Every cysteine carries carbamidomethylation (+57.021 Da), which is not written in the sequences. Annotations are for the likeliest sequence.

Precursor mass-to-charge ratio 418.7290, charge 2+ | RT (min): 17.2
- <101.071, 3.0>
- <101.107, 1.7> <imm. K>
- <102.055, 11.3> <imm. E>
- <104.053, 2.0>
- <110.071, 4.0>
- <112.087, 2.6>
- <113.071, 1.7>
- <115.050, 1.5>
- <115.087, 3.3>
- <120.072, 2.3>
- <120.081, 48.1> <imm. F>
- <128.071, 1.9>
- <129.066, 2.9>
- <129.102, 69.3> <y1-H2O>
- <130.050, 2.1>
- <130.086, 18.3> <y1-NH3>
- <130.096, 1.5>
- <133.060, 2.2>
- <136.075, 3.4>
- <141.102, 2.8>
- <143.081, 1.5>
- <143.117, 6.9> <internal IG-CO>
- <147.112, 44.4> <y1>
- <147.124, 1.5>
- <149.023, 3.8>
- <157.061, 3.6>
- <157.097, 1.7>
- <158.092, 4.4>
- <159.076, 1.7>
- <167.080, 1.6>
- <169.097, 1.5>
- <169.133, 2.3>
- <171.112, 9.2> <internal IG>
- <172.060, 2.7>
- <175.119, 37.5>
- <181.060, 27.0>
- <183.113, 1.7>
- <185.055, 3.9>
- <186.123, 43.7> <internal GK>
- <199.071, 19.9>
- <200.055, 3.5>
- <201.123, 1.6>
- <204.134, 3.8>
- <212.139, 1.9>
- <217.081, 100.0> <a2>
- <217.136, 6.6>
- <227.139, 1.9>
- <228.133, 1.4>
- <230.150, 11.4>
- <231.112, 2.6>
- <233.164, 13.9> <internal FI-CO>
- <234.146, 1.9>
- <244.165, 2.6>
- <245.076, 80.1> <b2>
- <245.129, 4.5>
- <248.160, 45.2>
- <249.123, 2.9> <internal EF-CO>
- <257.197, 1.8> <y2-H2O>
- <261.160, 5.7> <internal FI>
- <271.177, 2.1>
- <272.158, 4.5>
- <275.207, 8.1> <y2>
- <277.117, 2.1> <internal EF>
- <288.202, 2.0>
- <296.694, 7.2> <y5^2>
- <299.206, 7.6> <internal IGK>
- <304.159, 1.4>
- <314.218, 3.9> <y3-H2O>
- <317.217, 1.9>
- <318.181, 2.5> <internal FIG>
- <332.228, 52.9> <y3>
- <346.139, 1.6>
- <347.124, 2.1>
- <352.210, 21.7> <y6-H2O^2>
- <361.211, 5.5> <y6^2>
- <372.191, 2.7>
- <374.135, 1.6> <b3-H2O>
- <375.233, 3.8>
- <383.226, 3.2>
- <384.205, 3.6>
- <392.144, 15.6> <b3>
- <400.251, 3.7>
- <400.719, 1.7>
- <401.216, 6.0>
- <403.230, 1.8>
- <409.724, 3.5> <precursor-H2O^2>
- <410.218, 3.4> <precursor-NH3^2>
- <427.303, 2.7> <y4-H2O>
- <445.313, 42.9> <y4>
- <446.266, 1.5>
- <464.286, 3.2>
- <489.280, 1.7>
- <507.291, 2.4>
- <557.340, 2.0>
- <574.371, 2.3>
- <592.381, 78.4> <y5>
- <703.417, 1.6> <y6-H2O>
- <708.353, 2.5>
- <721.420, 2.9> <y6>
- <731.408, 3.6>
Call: DEFIGKK, secure
Chemical formula: C38H61N9O12; Backbone bonds with an ion: 6 of 6; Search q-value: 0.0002; Protein match: Triosephosphate isomerase (AXG93_1154s1870, A0A176WT02); Location: 195-201; Measured neutral mass: 835.443 Da; Residues the ladder does not order: none

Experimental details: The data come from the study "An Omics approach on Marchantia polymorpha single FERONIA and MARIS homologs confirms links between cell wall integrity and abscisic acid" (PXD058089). The sample was taken from Marchantia polymorpha. Sample conditions: run type: fraction series; material: thallus with rhizoids; pooled conditions: Tak-1, Tak-2, Mpfer-1, Mpmri-1; extract: strong cation exchange fractionation; fraction: SCX fraction 7. Cleaved with trypsin. Tandem mass spectra were obtained on Q Exactive Plus by means of HCD fragmentation.